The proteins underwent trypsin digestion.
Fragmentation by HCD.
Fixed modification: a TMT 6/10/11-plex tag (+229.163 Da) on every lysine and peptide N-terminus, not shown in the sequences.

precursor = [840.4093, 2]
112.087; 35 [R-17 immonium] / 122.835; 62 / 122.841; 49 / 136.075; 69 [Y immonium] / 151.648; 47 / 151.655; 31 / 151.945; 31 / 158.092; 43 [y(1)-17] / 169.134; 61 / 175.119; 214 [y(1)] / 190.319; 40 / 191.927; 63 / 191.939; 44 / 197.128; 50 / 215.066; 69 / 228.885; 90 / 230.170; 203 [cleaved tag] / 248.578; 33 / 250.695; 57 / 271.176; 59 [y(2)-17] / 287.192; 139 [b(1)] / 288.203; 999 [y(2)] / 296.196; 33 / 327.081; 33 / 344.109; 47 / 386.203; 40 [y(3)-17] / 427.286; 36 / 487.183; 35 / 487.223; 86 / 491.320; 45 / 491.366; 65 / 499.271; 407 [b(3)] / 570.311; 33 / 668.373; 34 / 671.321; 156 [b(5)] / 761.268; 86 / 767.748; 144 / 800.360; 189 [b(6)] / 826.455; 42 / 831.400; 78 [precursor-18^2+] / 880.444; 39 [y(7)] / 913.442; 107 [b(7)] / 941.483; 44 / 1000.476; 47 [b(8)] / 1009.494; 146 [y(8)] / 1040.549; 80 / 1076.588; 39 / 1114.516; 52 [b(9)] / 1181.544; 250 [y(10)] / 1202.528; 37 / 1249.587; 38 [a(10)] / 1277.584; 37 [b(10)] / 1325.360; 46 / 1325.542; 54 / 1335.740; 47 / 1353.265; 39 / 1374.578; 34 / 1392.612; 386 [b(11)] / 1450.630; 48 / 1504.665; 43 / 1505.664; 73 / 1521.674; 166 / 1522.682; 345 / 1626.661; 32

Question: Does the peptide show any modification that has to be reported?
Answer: Yes. On the peptide: deamidation on N3.

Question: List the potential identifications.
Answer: {"GPN[Deamidated]GDEISNYDLR": "near certain"}

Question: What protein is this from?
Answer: S-ribosylhomocysteine lyase (luxS, A1XC58), residues 27 to 39.

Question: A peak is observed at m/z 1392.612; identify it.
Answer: The ion b(11) accounts for m/z 1392.612: the first 11 residues (GPNGDEISNYD), charge 1+.

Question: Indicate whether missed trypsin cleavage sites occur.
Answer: Zero.